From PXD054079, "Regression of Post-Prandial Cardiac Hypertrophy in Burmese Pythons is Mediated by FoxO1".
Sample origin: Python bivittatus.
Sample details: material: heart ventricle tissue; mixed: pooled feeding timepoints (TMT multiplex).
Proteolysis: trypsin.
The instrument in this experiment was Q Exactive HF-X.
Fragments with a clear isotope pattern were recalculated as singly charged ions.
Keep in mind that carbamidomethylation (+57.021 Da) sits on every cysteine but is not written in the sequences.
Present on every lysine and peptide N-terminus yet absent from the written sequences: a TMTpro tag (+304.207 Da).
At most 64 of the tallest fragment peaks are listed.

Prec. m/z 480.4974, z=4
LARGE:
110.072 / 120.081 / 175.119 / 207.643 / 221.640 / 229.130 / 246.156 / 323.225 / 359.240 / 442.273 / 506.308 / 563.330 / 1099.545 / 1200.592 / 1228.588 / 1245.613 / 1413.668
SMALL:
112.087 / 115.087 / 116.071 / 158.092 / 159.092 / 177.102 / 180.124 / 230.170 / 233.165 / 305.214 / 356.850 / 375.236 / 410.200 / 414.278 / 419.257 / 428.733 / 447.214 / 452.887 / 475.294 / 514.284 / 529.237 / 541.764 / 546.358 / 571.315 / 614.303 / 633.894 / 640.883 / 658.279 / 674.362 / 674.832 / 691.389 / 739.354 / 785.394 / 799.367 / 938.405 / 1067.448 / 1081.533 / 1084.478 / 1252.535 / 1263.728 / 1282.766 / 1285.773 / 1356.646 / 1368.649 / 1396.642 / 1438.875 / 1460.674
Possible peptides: {"HEERQDEQGFIAR": 0.99}
Modifications: only the fixed ones
Theoretical neutral mass: 1917.9618 Da
Explained intensity: 73%
Bonds covered: 10 of 12
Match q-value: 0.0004
Precursor neutral mass: 1917.960 Da
Ion assignments: {"110.072": "imm(H)", "112.087": "imm(R-NH3)", "120.081": "imm(F)", "158.092": "y1-NH3+", "175.119": "y1+", "180.124": "y3++", "221.640": "b1++", "229.130": "y2-NH3+", "246.156": "y2+", "305.214": "cleaved tag", "359.240": "y3+", "410.200": "b7+++", "414.278": "a1+", "428.733": "b4++", "442.273": "b1+", "452.887": "b8+++", "506.308": "y4+", "529.237": "internal ERQD", "541.764": "b6-NH3++", "563.330": "y5+", "571.315": "b2+", "674.362": "y6-NH3+", "674.832": "y11++", "691.389": "y6+", "739.354": "y12++", "1081.533": "b6-H2O+", "1099.545": "b6+", "1200.592": "a7+", "1228.588": "b7+", "1356.646": "b8+", "1396.642": "b9-NH3+", "1413.668": "b9+", "1460.674": "y12-NH3+"}